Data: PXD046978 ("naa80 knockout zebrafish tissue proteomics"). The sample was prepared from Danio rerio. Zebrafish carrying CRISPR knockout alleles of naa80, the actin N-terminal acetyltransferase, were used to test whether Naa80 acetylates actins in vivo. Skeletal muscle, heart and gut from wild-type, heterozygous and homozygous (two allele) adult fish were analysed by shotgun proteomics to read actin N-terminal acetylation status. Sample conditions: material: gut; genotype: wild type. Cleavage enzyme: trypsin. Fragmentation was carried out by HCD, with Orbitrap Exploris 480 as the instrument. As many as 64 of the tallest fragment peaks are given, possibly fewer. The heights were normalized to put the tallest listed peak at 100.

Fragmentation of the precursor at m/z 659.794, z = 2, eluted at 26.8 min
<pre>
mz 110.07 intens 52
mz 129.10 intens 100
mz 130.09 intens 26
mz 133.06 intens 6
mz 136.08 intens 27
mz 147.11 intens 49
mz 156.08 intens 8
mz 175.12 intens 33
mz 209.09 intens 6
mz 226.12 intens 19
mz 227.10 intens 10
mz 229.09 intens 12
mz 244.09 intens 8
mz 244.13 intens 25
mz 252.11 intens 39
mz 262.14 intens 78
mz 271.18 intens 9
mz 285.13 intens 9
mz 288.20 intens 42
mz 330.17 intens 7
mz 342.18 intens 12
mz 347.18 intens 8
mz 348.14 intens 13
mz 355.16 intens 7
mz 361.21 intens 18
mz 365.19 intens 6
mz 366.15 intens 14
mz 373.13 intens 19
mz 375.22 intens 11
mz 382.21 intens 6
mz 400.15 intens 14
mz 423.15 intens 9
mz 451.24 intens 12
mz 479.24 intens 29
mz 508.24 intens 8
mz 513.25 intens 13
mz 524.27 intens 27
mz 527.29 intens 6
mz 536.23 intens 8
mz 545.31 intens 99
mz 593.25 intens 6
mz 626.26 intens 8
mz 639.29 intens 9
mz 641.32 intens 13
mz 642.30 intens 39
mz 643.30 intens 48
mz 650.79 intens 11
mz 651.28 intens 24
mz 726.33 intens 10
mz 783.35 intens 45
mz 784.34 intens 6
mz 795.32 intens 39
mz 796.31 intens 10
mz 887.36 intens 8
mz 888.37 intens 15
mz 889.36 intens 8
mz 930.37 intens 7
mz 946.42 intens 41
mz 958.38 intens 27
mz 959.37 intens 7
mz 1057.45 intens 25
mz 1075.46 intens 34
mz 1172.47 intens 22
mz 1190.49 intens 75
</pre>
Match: KDEYGSDYVDK, 99%
Mods: none
Share of listed intensity explained: 53%
Bonds covered: 9 of 10
Neutral mass: 1317.573 Da
Termini: one end was not made by the enzyme
Order taken from the database: S6-D7
Ions assigned: 129.10 = y1-H2O+, 130.09 = y1-NH3+, 136.08 = Imm-Y, 147.11 = y1+, 226.12 = b2-H2O+, 227.10 = b2-NH3+, 244.13 = b2+, 262.14 = y2+, 355.16 = b3-H2O+, 361.21 = y3+, 423.15 = internal YGSD, 508.24 = a4+, 524.27 = y4+, 536.23 = b4+, 593.25 = b5+, 650.79 = prec-H2O++, 651.28 = prec-NH3++, 726.33 = y6+, 783.35 = y7+, 795.32 = b7+, 946.42 = y8+, 958.38 = b8+, 1057.45 = b9+, 1075.46 = y9+, 1172.47 = b10+, 1190.49 = y10+